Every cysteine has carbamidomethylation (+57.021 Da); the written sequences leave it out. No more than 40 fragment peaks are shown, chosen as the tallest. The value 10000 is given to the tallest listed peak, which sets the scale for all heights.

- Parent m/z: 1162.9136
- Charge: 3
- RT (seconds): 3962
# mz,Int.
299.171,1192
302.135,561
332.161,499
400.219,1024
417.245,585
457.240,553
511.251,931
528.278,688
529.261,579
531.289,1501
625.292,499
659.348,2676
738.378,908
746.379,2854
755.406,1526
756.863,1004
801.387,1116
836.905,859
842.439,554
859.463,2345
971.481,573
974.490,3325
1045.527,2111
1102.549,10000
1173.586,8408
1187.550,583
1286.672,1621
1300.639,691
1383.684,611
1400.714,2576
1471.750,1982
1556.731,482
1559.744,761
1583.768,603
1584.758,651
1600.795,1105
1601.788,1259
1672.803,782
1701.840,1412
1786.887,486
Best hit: ANLTGANLSETDLTEAALTEANLAGADLSGANLER
Posterior probability: 99%
Elemental formula: C144H240N42O58 | Monoisotopic mass: 3485.7122 Da | Precursor mass error: +2.0 ppm | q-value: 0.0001 | Organism: Synechocystis sp. | Measured neutral mass: 3485.719 Da | Order taken from the database: A1-L3, N7-L8, T11-D12, T14-A17, G30-A31, L33-R35
What each peak is:
1102.549,y11
1173.586,y12
974.490,y9
746.379,y7
659.348,y6
1400.714,y14
859.463,y8
1045.527,y10
1471.750,y15
1286.672,y13
755.406,b8
531.289,y4
1701.840,y17
1601.788,y16 M+1
299.171,b3
1600.795,y16
400.219,b4
511.251,b6-17
738.378,b8-17
1672.803,b17
1300.639,b13
528.278,b6
1584.758,b16-18 M+1
1383.684,b14-18
1583.768,b16-18
417.245,y3
1187.550,b12
971.481,b10
302.135,internal-TEA
842.439,b9
457.240,b5
625.292,b7-17

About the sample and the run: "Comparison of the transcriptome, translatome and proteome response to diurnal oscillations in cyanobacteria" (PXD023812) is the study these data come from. The biological material was derived from Synechocystis sp. PCC 6803 substr. GT-I. Sample details: strain: PCC 6803 substrain GT-I; material: cells; medium: BG-11; setting: turbidostat photobioreactor, artificial day-night light regime, 7% CO2. Enzyme: trypsin. Instrument: Q Exactive HF; fragmentation: HCD.